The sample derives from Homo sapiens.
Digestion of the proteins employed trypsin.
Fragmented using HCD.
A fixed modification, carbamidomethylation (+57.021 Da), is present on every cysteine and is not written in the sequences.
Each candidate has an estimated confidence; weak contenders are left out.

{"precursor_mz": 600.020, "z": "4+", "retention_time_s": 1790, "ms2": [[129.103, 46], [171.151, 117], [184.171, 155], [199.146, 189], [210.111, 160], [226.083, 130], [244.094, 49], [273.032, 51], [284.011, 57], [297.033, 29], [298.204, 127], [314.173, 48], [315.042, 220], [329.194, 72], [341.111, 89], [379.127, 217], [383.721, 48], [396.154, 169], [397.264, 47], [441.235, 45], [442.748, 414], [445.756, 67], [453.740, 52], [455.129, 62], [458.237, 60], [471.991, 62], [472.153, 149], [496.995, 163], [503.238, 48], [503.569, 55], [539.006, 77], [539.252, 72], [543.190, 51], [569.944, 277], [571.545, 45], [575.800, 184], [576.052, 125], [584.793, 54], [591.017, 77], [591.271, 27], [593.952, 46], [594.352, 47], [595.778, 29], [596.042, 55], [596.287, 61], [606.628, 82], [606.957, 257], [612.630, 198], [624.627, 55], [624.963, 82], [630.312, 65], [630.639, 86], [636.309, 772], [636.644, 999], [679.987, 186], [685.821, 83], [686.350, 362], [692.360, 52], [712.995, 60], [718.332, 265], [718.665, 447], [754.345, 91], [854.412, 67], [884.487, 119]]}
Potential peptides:
- ENDMAQ[Deamidated]SLHSDTADDTAHRPGK	likely, 80%
- ENDMAQSLHSDTADDTAHRPGK picked at isotope +1	unlikely, 10%
Source protein: NUAK family SNF1-like kinase 2 (NUAK2, Q9H093); Position in protein: 380-401; Measured neutral mass: 2396.051 Da
What each peak is (best match):
y18+++	636.64
y20+++	718.67
y16+++	569.94
b4-H2O	472.15
b2-H2O	226.08
y14++	754.35
b3-H2O	341.11
y13++	685.82
y16++	854.41
y14+++ isotope	503.57
y11++	584.79
b5-H2O	543.19
b2	244.09
y7++	383.72
y14+++	503.24
y5	594.35
y1-H2O	129.10
y8++	441.24